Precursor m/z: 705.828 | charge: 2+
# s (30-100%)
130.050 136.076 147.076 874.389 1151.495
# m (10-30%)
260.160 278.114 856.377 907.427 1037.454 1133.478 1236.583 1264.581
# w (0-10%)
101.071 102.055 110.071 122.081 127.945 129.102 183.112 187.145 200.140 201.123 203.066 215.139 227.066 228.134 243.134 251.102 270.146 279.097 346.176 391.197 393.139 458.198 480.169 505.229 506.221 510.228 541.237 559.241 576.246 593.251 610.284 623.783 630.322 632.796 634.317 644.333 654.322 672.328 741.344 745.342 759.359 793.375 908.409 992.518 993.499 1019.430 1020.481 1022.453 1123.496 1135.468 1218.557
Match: EDGRTLSDYNIQ (prob. 0.99)
Modifications: none; Formula: C58H91N17O24; Intensity explained: 88%; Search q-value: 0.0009; Residues the ladder does not order: E1-R4
Identified fragments:
mz,ion
147.08,y1
1151.50,b10
130.05,y1-NH3
874.39,b8
136.08,imm Y
1236.58,a11
260.16,y2
856.38,b8-H2O
1037.45,b9
1264.58,b11
1133.48,b10-H2O
278.11,int. YN
1123.50,a10
672.33,b6
654.32,b6-H2O
200.14,int. NI-CO
101.07,imm Q
632.80,b11^2+
741.34,b7-H2O
251.10,int. DY-CO
228.13,int. NI
215.14,int. TL
102.06,a1
759.36,b7
243.13,y2-NH3
1019.43,b9-H2O
203.07,int. SD
623.78,b11-H2O^2+
279.10,int. DY
576.25,b10^2+
458.20,b4
510.23,b9-H2O^2+
183.11,int. LS-H2O
480.17,int. SDYN
644.33,a6
393.14,int. DYN
541.24,b5-H2O
559.24,b5
201.12,int. LS
391.20,int. YNI
187.15,int. TL-CO
227.07,b2-H2O
506.22,int. DYNI

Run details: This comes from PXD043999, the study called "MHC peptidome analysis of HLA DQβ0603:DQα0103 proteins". Sample species: Homo sapiens. Recorded for this sample: material: EBV-transformed B cell line, HLA-DQ peptidome. No protease was used to prepare these peptides. Spectra were acquired by HCD fragmentation; the instrument was Q Exactive.